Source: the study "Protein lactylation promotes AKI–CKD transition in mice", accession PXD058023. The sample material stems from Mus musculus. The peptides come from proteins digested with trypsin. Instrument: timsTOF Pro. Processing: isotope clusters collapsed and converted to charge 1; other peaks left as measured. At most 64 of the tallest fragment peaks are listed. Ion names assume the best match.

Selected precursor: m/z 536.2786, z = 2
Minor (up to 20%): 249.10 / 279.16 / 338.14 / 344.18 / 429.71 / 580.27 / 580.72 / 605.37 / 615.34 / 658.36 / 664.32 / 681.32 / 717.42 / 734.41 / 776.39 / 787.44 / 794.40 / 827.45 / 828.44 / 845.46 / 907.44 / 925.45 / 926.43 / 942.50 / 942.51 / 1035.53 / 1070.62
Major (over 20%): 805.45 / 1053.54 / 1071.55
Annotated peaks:
y4	605.37
y5	734.41
y6	805.45
y7	942.51
b3	338.14
b5	681.32
b6	794.40
b7	925.45
y6-18	787.44
b2-18	249.10
b6-18	776.39
b7-18	907.44
precursor	1071.55
Candidates, best first:
* EHAEK[hydroxyisobutyryl]LMK (highly likely, 90%)
Calculated mass: 1070.5430 Da
Precursor error: -0.4 ppm
Share of listed intensity explained: 66%
Bond coverage: 7 of 7
Observed mass: 1070.543 Da
Order not fixed by the main ion series: none